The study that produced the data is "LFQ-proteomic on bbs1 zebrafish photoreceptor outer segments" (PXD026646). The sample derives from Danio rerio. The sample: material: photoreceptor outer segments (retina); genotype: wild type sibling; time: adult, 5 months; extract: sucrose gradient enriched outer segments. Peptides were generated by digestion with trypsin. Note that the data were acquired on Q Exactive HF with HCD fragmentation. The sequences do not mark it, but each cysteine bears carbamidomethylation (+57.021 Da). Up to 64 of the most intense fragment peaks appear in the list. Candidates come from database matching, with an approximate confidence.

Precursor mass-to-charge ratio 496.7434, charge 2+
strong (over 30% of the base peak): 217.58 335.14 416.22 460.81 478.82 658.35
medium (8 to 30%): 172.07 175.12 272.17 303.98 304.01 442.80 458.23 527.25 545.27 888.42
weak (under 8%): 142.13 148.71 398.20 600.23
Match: NGYIEPGSR - very strong
Elemental formula: C42H65N13O15
Calculated monoisotopic mass: 991.4723 Da
Matched intensity: 42%
Bond coverage: 5 of 8
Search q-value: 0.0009
Organism: Danio rerio
Observed mass: 991.472 Da
Order not shown by the fragments: N1-G2, P6-S8
Peak identities: 175.12 (y1), 416.22 (y4), 545.27 (y5), 658.35 (y6), 172.07 (b2), 335.14 (b3), 527.25 (y5-H2O)